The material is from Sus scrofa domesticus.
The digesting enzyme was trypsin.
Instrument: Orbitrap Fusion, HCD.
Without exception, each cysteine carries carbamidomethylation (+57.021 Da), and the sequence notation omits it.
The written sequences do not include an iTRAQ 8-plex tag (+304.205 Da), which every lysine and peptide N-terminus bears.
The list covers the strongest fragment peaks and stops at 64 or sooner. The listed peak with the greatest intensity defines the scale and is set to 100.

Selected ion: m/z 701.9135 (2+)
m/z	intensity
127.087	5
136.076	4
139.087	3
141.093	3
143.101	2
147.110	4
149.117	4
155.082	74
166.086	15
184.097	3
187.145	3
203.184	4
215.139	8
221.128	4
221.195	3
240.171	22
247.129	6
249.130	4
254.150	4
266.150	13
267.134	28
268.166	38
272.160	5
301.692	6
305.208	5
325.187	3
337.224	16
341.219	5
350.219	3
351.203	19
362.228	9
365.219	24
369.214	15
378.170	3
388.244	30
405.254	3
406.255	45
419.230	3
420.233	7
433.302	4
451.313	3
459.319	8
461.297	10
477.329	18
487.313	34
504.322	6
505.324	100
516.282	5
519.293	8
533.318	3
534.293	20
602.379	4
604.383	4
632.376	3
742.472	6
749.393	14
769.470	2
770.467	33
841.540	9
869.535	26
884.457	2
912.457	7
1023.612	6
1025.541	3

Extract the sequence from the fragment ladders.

For the precursor at m/z 701.9135 in charge state 2+, the neutral mass is 1401.812 Da.

The y series is read from the C-terminus and starts from water plus a proton (19.018):
y1 166.086: +147.068 = F
y2 267.134: +101.048 = T
y 534.293: +267.159 = a gap that this step does not resolve
From the last y ion up to MH+: 868.53 = a gap that this step does not resolve

In the b series, reading runs from the N-terminus and begins at a proton (1.007):
b1 406.255: +405.248 = T with the terminal +304.21
b2 505.324: +99.069 = V
b3 602.379: +97.055 = P
b5 770.467: +168.088 = a gap consistent with A + P
b6 869.535: +99.068 = V
b8 1023.612: +154.077 = a gap consistent with G + P
Mass difference, last b ion to MH+ minus H2O: 361.20 = a gap that this step does not resolve

Joining the ladders at b 1023.612 and y 267.134: 113.08 = L/I

Partial sequence: TVP[gap 168.088]V[gap 154.077]LTF. Any L could be I.

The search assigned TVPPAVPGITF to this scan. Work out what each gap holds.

Gap 168.088 -> PA (168.090)
Gap 154.077 -> PG (154.074)
Peptide mass: 1401.817 Da (calculated).

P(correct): 99%
Peak identities: internal PG-CO at 127.087, internal PG at 155.082, y1 at 166.086, internal IT-CO at 187.145, internal IT at 215.139, internal VPG at 254.150, internal PPA at 266.150, y2 at 267.134, internal PAV at 268.166, internal GIT at 272.160, internal AVPG at 325.187, internal VPPA at 365.219, internal PGIT at 369.214, b1 at 406.255, y4-H2O at 419.230, a2 at 477.329, b2-H2O at 487.313, b2 at 505.324, y5-H2O at 516.282, internal PPAVPG at 519.293, y5 at 534.293, b3 at 602.379, a5 at 742.472, b5 at 770.467, a6 at 841.540, b6 at 869.535, b8 at 1023.612